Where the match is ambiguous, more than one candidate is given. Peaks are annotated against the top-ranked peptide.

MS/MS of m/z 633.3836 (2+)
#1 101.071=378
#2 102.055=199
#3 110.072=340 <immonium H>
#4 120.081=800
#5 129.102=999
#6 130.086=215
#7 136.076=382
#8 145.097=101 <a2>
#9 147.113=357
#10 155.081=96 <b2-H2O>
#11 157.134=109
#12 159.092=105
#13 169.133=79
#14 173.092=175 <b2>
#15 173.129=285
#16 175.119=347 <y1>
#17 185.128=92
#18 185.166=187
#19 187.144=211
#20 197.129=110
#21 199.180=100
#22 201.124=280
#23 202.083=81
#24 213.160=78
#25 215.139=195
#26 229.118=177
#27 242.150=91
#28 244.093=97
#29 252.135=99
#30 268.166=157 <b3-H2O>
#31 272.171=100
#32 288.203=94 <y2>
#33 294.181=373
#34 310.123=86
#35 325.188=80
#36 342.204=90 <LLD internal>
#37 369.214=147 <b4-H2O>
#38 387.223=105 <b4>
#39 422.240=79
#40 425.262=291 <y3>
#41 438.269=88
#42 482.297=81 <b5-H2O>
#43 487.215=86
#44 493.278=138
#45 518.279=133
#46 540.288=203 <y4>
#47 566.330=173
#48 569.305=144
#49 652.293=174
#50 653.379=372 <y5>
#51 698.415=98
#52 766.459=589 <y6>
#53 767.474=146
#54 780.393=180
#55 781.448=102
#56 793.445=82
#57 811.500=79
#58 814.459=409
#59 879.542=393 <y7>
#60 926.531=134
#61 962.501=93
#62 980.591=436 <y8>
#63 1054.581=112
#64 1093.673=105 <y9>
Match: ATLTLLLDHLR (confidence 0.99)
Bond coverage: 9 of 10; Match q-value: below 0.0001; Residues the ladder does not order: A1-T2

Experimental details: The biological source of the sample is Homo sapiens. Recorded for this sample: material: anti-Flag immunoprecipitate from whole-cell lysate; extract: Flag affinity pull-down, SDS-PAGE gel bands. The sample was digested using trypsin. Fragmentation was carried out by HCD, with Q Exactive HF as the instrument.